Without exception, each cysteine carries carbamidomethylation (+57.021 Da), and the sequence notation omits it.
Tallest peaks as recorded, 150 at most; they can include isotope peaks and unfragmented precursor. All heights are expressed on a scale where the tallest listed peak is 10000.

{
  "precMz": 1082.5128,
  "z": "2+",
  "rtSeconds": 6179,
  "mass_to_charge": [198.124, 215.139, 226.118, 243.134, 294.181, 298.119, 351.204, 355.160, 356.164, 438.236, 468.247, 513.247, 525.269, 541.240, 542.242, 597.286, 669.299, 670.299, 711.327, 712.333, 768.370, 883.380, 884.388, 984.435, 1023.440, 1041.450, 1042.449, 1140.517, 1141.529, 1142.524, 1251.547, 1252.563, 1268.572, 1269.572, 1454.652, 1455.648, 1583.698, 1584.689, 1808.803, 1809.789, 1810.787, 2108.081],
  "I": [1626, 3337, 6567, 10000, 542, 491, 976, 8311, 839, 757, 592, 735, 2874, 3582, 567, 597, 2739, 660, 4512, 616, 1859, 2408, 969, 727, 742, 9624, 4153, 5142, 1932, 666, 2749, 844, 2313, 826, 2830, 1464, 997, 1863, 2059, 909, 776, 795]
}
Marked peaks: 294.18: y2, 351.20: y3, 438.24: y4, 525.27: y5, 711.33: y7, 883.38: y9, 984.44: y10, 1041.45: y11, 1140.52: y12, 1268.57: y13, 1454.65: y14, 1583.70: y15, 1808.80: y17, 243.13: b2, 1023.44: y11-H2O, 1251.55: y13-NH3, 215.14: a2, 198.12: PQ-CO internal, 226.12: PQ internal, 355.16: PQE internal, 468.25: EIPQ internal, 541.24: PQEW internal, 669.30: PQEWQ internal, 768.37: PQEWQV internal, 356.16: PQE internal+i, 542.24: PQEW internal+i, 670.30: PQEWQ internal+i, 712.33: y7+i, 884.39: y9+i, 1042.45: y11+i, 1141.53: y12+i, 1142.52: y12+2i, 1269.57: y13+i, 1455.65: y14+i, 1584.69: y15+i
Interpretation: IEIPQEWQVGTGDGESSGFK [very high, 99%]
Mods: none | Precursor error: -0.5 ppm | Explained intensity: 95% | Backbone bonds with an ion: 14 of 19 | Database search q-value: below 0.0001 | Observed mass: 2163.011 Da | Order not shown by the fragments: I1-E2, P4-Q5, G12-D13, G14-E15, F19-K20

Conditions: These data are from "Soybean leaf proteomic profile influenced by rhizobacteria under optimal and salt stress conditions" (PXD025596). Sample origin: Glycine max. The sample: material: leaf; setting: growth chamber, vermiculite; time: 28 days after planting. Digestion protease: trypsin. The instrument was Q Exactive HF.